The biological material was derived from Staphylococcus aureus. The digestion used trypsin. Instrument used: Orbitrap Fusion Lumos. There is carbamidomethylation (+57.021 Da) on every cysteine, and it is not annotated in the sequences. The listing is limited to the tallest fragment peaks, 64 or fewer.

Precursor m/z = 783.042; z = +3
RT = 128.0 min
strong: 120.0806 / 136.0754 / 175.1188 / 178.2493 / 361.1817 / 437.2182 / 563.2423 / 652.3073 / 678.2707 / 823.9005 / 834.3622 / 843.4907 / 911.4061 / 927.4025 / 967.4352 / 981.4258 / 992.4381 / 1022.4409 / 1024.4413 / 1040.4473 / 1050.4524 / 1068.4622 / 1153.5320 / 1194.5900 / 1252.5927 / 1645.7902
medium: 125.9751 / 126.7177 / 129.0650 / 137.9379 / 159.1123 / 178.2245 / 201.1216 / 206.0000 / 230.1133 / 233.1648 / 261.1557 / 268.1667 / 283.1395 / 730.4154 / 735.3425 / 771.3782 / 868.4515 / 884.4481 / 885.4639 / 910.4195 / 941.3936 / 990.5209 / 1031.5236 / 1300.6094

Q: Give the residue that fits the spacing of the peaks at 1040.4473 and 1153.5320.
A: The gap equals 113.0847 and corresponds to leucine or isoleucine (L/I), which has a residue mass of 113.0841.

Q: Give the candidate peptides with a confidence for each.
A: GPLLM(+15.99)QDIYFLEQMSQFDR
Estimated probability: 99%

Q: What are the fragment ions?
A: immonium F at 120.0806 | immonium Y at 136.0754 | y1 at 175.1188 | b3 at 268.1667 | y4^2 at 283.1395 | y3 at 437.2182 | y5 at 652.3073 | b7 at 771.3782 | b8 at 884.4481 | y14^2 at 910.4195 | y7 at 911.4061 | y8-H2O at 1022.4409 | y8 at 1040.4473 | y9 at 1153.5320 | b10 at 1194.5900 | y10 at 1300.6094

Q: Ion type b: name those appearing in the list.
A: b3, b7, b8 and b10.

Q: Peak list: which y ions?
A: y1, y3, y4, y5, y7, y8, y9, y10 and y14.

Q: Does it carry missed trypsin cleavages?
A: Count: 0.